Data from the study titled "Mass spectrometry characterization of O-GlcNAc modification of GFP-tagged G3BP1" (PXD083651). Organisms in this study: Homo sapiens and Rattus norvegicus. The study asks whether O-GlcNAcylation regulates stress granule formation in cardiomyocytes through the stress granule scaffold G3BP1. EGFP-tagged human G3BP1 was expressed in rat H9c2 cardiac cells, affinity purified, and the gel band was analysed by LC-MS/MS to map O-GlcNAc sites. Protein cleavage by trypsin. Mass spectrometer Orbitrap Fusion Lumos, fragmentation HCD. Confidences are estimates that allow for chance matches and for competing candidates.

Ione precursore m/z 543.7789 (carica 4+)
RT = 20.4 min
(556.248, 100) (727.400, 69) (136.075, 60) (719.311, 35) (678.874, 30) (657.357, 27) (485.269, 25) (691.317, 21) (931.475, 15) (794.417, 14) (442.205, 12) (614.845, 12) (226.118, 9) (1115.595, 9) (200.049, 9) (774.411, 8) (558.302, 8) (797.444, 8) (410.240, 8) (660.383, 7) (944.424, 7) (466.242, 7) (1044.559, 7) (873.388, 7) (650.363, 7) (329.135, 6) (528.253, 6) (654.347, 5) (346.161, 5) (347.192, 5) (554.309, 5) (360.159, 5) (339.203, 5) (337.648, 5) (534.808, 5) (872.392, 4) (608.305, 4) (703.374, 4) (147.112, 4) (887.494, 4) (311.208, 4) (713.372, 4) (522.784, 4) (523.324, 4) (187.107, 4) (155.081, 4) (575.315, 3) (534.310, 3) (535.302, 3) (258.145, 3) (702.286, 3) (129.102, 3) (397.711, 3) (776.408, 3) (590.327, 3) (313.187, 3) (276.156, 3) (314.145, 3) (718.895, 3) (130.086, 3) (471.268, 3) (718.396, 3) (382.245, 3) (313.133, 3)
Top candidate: (ac)-RDQNYPGAIAIHHPNVAEK
Probability: 0.75
Also possible: none close
Precursor neutral mass: 2171.086 Da
Assignments: 129.102 -> y1-H2O, 130.086 -> y1-NH3, 136.075 -> Imm-Y, 147.112 -> y1, 155.081 -> internal PG, 226.118 -> internal PGA, 258.145 -> y2-H2O, 276.156 -> y2, 313.187 -> internal GAIA, 314.145 -> b2, 339.203 -> internal PGAI, 347.192 -> y3, 360.159 -> b5 2+, 397.711 -> y7 2+, 410.240 -> internal PGAIA, 442.205 -> b3, 466.242 -> y8 2+, 485.269 -> y14 3+, 522.784 -> y9 2+, 523.324 -> internal PGAIAI, 528.253 -> a4, 556.248 -> b4, 558.302 -> y10 2+, 614.845 -> y11 2+, 650.363 -> y12 2+, 657.357 -> y6, 678.874 -> y13 2+, 691.317 -> a5, 702.286 -> b5-NH3, 718.396 -> y14-H2O 2+, 718.895 -> y14-H2O 2+ M+1, 719.311 -> b5, 727.400 -> y14 2+, 776.408 -> y7-H2O, 794.417 -> y7, 873.388 -> b7, 931.475 -> y8, 944.424 -> b8, 1044.559 -> y9, 1115.595 -> y10